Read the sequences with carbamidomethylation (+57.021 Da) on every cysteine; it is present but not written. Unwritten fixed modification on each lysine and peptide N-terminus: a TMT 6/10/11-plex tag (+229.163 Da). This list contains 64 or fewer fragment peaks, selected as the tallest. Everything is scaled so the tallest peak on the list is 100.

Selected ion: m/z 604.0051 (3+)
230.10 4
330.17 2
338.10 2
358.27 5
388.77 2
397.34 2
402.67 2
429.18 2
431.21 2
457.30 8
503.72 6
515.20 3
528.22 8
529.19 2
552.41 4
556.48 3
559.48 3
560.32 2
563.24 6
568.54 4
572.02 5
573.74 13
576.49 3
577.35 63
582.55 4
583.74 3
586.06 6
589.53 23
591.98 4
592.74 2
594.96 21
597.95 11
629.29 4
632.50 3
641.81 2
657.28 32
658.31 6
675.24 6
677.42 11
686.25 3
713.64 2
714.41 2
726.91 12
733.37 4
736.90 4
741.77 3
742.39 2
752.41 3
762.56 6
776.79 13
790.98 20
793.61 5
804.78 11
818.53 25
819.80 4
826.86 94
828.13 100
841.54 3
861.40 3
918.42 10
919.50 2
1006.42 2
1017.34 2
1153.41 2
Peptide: GAVAEFGGVTCKR
Confidence: 99%
Other contenders: -
Theoretical neutral mass: 1808.9973 Da; Mass error: -2.1 ppm; Matched intensity: 36%; Backbone bonds with an ion: 10 of 12; Protein match: Diphthine--ammonia ligase (DPH6, Q12429); Protein positions: 562-574; Protein's organism: Saccharomyces cerevisiae; Observed mass: 1808.993 Da
Peak assignments: 330.17 [a2], 358.27 [b2], 429.18 [a3], 431.21 [b7++], 457.30 [b3], 503.72 [y7++], 528.22 [b4], 529.19 [b4 M+1], 577.35 [y8++], 597.95 [p-H2O+++], 641.81 [y9++], 657.28 [b5], 658.31 [b5 M+1], 677.42 [y10++], 726.91 [y11++], 762.56 [y12++], 793.61 [y4], 818.53 [b12++], 861.40 [b7], 918.42 [b8], 919.50 [b8 M+1], 1006.42 [y7]

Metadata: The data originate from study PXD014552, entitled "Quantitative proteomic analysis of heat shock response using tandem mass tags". Derived from Saccharomyces cerevisiae. Reduction (TCEP), alkylation (iodoacetamide), chloroform-methanol cleanup, trypsin digestion, Sep-Pak desalting, TMT 2-plex labelling, basic-pH C18 fractionation into super-fractions, nano-LC C18 on Orbitrap Fusion/Lumos with CID MS2 ion trap and SPS-HCD MS3 (multinotch). Sample conditions: run type: fraction series; method: TMT 2-plex, multinotch SPS-MS3, Orbitrap Fusion; fraction: fraction 1. Fragment masses are of low resolution, good to about 0.5 m/z.